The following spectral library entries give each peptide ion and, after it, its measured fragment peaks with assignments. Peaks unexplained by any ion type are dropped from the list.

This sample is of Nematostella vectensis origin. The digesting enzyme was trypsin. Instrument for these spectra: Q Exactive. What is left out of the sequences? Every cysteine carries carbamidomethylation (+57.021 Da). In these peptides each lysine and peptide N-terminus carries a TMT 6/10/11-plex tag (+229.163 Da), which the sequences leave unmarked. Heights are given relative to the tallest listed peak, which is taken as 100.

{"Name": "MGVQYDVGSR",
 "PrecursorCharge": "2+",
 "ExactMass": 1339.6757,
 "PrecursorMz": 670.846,
 "peaks": [[101.07, 6, "imm. Q"], [112.09, 12, "imm. R-NH3"], [136.08, 18, "imm. Y"], [158.09, 24, "y1-NH3"], [175.12, 50, "y1"], [230.17, 96, "cleaved tag"], [245.12, 11, "y2-NH3"], [279.10, 6, "internal-YD"], [302.14, 19, "y3-NH3"], [319.17, 8, "y3"], [333.21, 19, "a1"], [361.21, 21, "b1"], [489.30, 13, "a3"], [517.30, 29, "b3"], [533.26, 7, "y5"], [645.36, 37, "b4"], [696.33, 6, "y6"], [780.42, 6, "a5"], [808.42, 9, "b5"], [824.39, 11, "y7"], [923.44, 100, "b6"], [980.48, 31, "y9"], [1022.51, 7, "b7"], [1079.53, 6, "b8"]]}
Match probability: 98%

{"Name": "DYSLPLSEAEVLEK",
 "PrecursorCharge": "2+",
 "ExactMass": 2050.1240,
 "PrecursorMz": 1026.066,
 "peaks": [[230.17, 97, "cleaved tag"], [345.20, 64, "b1"], [376.27, 71, "y1"], [480.26, 18, "a2"], [505.32, 42, "y2"], [508.26, 31, "b2"], [567.30, 19, "a3"], [577.28, 18, "b3-H2O"], [595.29, 100, "b3"], [618.40, 37, "y3"], [627.30, 10, "internal-PLSEAE"], [680.38, 41, "a4"], [690.36, 20, "b4-H2O"], [708.37, 83, "b4"], [717.47, 21, "y4"], [805.42, 8, "b5"], [846.51, 9, "y5"], [917.55, 13, "y6"], [1017.56, 17, "prec-NH3^2+"], [1133.62, 13, "y8"], [1334.66, 10, "b10"], [1343.75, 52, "y10"]]}
Match probability: 99%

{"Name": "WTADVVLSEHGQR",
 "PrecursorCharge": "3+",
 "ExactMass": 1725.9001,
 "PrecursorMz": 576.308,
 "peaks": [[102.05, 2, "imm. E"], [110.07, 15, "imm. H"], [112.09, 2, "imm. R-NH3"], [158.09, 2, "y1-NH3"], [175.12, 14, "y1"], [186.09, 2, "internal-GQ"], [195.09, 2, "internal-HG"], [230.17, 7, "cleaved tag"], [267.11, 2, "internal-EH"], [303.18, 2, "y2"], [354.14, 3, "internal-SEH"], [360.20, 16, "y3"], [416.25, 6, "b1"], [480.23, 4, "y4-NH3"], [497.26, 39, "y4"], [517.30, 7, "b2"], [570.32, 2, "b3-H2O"], [608.29, 5, "y5-H2O"], [626.30, 11, "y5"], [695.32, 3, "y6-H2O"], [703.36, 100, "b4"], [713.33, 54, "y6"], [774.43, 5, "a5"], [802.43, 55, "b5"], [808.40, 4, "y7-H2O"], [826.41, 42, "y7"], [873.50, 2, "a6"], [901.49, 20, "b6"], [925.48, 11, "y8"]]}
Match probability: 99%

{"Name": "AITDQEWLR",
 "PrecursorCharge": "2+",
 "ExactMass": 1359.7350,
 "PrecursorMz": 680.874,
 "peaks": [[101.07, 8, "imm. Q"], [102.05, 10, "imm. E"], [112.09, 9, "imm. R-NH3"], [158.09, 11, "y1-NH3"], [159.09, 60, "imm. W"], [175.12, 82, "y1"], [230.17, 100, "cleaved tag"], [271.18, 15, "y2-NH3"], [273.21, 15, "a1"], [301.21, 30, "b1"], [414.29, 14, "b2"], [474.28, 20, "y3"], [515.34, 9, "b3"], [630.36, 48, "b4"], [731.38, 52, "y5"], [758.42, 19, "b5"], [859.47, 9, "a6"], [887.46, 52, "b6"], [947.45, 16, "y7"], [1060.54, 17, "y8"], [1073.54, 14, "b7"]]}
Match probability: 99%